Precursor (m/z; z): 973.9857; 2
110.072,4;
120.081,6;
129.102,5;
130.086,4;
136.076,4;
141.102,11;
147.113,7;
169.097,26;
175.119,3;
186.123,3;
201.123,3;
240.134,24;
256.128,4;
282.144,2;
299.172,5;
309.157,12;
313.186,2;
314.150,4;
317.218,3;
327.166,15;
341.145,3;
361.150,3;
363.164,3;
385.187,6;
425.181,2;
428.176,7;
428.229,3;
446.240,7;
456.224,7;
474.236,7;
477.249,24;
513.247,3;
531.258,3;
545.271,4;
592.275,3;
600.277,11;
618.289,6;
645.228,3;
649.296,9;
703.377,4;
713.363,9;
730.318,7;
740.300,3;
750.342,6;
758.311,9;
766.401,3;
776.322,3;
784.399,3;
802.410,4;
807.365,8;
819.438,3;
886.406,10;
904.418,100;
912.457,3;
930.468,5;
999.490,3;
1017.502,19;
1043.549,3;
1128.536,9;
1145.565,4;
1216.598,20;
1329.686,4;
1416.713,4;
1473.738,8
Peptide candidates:
#1 PAASFGSIAQLPGTGDC(cam)GIK 0.99
Theoretical neutral mass: 1945.9568 Da
Error: +0.0 ppm
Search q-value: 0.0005
Neutral mass: 1945.957 Da
Order not fixed by the main ion series: P1-A2, G18-I19
Annotation: 147.113 y1, 317.218 y3, 477.249 y4, 592.275 y5, 649.296 y6, 750.342 y7, 807.365 y8, 904.418 y9, 1017.502 y10, 1145.565 y11, 1216.598 y12, 1329.686 y13, 1416.713 y14, 1473.738 y15, 169.097 b2, 240.134 b3, 327.166 b4, 474.236 b5, 531.258 b6, 618.289 b7, 802.410 b9, 930.468 b10, 1043.549 b11, 129.102 y1-H2O, 130.086 y1-NH3, 886.406 y9-H2O, 999.490 y10-H2O, 1128.536 y11-NH3, 309.157 b4-H2O, 456.224 b5-H2O, 513.247 b6-H2O, 600.277 b7-H2O, 713.363 b8-H2O, 784.399 b9-H2O, 912.457 b10-H2O, 141.102 a2, 299.172 a4, 446.240 a5, 201.123 internal SI, 256.128 internal PGT, 313.186 internal IAQ, 363.164 internal ASFG, 428.176 internal PGTGD, 120.081 immonium F

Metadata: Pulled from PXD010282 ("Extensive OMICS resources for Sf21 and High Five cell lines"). The study's record names Spodoptera frugiperda and Trichoplusia ni. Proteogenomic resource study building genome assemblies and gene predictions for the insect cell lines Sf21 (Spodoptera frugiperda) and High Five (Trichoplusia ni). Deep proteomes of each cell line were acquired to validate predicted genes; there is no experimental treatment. Sample conditions: strain: Sf21; material: cells; extract: tryptic peptides, high pH reversed-phase prefractionated; method: MaxQuant Andromeda peak list, HCD FTMS. Protease: trypsin. Fragments with a clear isotope pattern were recalculated as singly charged ions.